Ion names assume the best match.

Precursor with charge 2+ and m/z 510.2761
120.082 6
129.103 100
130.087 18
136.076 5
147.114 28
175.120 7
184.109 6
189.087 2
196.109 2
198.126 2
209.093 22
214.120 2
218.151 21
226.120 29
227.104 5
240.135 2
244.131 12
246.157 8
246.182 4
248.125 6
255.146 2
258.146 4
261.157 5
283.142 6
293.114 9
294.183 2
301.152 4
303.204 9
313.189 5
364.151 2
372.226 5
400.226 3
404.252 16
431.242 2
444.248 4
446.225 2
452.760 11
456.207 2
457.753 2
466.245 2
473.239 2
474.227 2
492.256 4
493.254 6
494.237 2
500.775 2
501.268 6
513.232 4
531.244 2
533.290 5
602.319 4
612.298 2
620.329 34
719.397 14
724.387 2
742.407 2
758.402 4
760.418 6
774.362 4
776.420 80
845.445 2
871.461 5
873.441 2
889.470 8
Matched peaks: 129.103 y1-H2O | 776.420 y8 | 620.329 y6 | 226.120 b2-H2O | 147.114 y1 | 130.087 y1-NH3 | 404.252 y4 | 719.397 y7 | 244.131 b2 | 452.760 y9(2+) | 303.204 y3 | 501.268 p-H2O(2+) | 283.142 b3-H2O | 227.104 b2-NH3 | 533.290 y5 | 372.226 a4 | 758.402 y8-H2O | 258.146 y5-H2O(2+) | 774.362 b8 | 444.248 y9-NH3(2+) | 602.319 y6-H2O | 301.152 b3 | 246.182 y2 | 400.226 b4 | 845.445 a9 | 873.441 b9
Best match: DKGVSETGVK (prob. 0.99)
Cleavages seen: 9 of 9
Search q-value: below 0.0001
Precursor neutral mass: 1018.538 Da

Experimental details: The sample under study is from Arabidopsis thaliana. Experimental condition: strain: Col-0; genotype: wild type; material: seedlings (cotyledons); treatment: lincomycin; time: 6 days after sowing; extract: soluble protein fraction. Proteolysis was carried out with trypsin. Mass spectrometer used: Q Exactive.